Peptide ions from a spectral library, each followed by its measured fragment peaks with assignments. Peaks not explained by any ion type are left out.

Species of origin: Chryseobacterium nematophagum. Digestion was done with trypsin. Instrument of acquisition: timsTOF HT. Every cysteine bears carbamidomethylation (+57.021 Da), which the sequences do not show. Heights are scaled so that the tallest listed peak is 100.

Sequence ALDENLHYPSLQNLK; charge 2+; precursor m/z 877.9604
BEGIN PEAKS
543.241  1.9 (b5)
656.326  2.6 (b6)
765.395  1.1 (a7)
793.382  5.2 (b7)
799.467  11.3 (y7)
956.449  6.0 (b8)
962.532  4.8 (y8)
1099.596  3.0 (y9)
1212.675  1.1 (y10)
1326.726  1.3 (y11)
1381.674  1.7 (b12)
1495.722  1.9 (b13)
1608.802  2.0 (b14)
1754.911  100.0 (prec)
END PEAKS
Confidence in the match: 99%

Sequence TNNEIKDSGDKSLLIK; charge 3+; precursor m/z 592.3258
BEGIN PEAKS
573.406  4.4 (y5)
658.888  9.0 (y12(2+))
723.413  4.9 (y13(2+))
814.931  5.4 (b15(2+))
828.954  8.3 (y15-NH3(2+))
837.468  4.3 (y15(2+))
960.581  15.8 (y9)
1058.591  4.6 (y10-NH3)
1075.588  5.8 (y10)
1559.876  29.5 (y14)
1673.910  17.4 (y15)
1774.960  100.0 (prec)
END PEAKS
Confidence in the match: 99%

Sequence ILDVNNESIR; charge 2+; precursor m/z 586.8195
BEGIN PEAKS
342.203  10.4 (b3)
375.235  3.6 (y3)
504.277  3.7 (y4)
578.299  1.4 (prec-NH3(2+))
618.319  10.6 (y5)
715.339  6.2 (y6-NH3)
732.364  53.9 (y6)
814.402  1.2 (y7-NH3)
831.429  24.8 (y7)
885.433  1.2 (b8)
929.433  4.6 (y8-NH3)
946.460  100.0 (y8)
1041.539  1.2 (y9-H2O)
1059.545  28.5 (y9)
END PEAKS
Confidence in the match: 99%

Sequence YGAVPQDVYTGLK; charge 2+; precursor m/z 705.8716
BEGIN PEAKS
221.095  2.6 (b2)
292.129  14.4 (b3)
341.147  1.3 (internal PQD)
363.204  8.6 (a4)
391.198  4.7 (b4)
418.264  1.0 (y4)
440.214  2.5 (internal VPQD)
581.330  5.3 (y5)
603.279  3.0 (internal PQDVY)
680.395  3.7 (y6)
795.427  5.5 (y7)
923.487  1.7 (y8)
1002.518  3.9 (y9-H2O)
1020.537  100.0 (y9)
1119.602  4.7 (y10)
END PEAKS
Confidence in the match: 99%